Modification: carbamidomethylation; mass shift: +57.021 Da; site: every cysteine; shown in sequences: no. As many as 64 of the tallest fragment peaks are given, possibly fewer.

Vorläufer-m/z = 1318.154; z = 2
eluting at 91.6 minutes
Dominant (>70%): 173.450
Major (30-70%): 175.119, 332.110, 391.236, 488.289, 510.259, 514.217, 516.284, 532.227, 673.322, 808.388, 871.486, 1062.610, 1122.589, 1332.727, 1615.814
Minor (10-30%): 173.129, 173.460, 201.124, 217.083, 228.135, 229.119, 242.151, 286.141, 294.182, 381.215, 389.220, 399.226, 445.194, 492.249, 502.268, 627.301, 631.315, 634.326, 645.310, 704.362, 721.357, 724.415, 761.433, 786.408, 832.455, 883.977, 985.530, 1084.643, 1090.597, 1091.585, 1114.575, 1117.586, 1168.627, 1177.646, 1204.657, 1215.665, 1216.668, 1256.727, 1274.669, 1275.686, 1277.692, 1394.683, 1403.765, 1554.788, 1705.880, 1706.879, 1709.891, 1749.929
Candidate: AIGMFSQDGGEIVNVGDIKGEGNSLK
How sure: 0.60
Measured neutral mass: 2634.293 Da
Explained peaks: 704.362 = y(7)+; 832.455 = y(8)+; 1117.586 = y(11)+; 1216.668 = y(12)+; 242.151 = b(3)+

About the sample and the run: The sample derives from Fusobacterium nucleatum subsp. nucleatum ATCC 23726. Gel band excision with in-gel trypsin digestion, or reduction/alkylation, acetone precipitation, Lys-C/trypsin digestion of total protein; nanoLC-MS/MS on Orbitrap Fusion ETD with EASY-nLC 1000; MaxQuant label-free quantification. Sample conditions: strain: ATCC 23726; material: cells; genome: NZ_CP028109.1. Cleavage enzyme: trypsin. Precursors were fragmented using HCD; instrument: Orbitrap Fusion.